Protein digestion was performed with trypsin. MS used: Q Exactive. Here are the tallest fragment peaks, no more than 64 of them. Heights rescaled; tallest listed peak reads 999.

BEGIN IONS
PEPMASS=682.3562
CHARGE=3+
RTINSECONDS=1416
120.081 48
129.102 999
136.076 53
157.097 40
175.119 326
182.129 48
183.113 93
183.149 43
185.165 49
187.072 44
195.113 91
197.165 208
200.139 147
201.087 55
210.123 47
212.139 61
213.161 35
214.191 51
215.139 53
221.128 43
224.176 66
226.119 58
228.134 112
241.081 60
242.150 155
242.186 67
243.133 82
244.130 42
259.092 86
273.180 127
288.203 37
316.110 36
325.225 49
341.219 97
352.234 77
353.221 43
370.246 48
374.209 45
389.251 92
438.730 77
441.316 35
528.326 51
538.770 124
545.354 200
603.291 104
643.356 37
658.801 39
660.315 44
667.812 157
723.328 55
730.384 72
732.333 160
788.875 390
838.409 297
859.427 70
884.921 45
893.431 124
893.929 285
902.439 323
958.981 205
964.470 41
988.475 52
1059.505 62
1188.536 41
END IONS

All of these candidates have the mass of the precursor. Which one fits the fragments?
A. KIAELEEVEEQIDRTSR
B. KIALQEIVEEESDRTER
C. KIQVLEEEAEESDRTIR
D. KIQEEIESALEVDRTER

C, that is, KIQVLEEEAEESDRTIR.

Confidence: almost certain
Interpreted peaks: y1 at 175.119; y2 at 288.203; y3 at 389.251; y4 at 545.354; y4²⁺ at 273.180; y6²⁺ at 374.209; y7²⁺ at 438.730; y9²⁺ at 538.770; y10²⁺ at 603.291; y11²⁺ at 667.812; y12²⁺ at 732.333; y13²⁺ at 788.875; y14²⁺ at 838.409; y15²⁺ at 902.439; y16²⁺ at 958.981; b2 at 242.186; b3 at 370.246; y4-NH3 at 528.326; y5-NH3 at 643.356; y6-NH3 at 730.384; y7-NH3 at 859.427; y8-NH3 at 988.475; y9-NH3 at 1059.505; y11-H2O²⁺ at 658.801; y12-H2O²⁺ at 723.328; y15-H2O²⁺ at 893.431; y15-NH3²⁺ at 893.929; b2-H2O at 224.176; b3-H2O at 352.234; b3-NH3 at 353.221; a2 at 214.191; int. VL-CO at 185.165; int. QV-CO at 200.139; int. EA at 201.087; int. VL at 213.161; int. TI at 215.139; int. QV at 228.134; int. EE-H2O at 241.081; int. IQ at 242.150; int. LE at 243.133; int. EE at 259.092; int. IQV at 341.219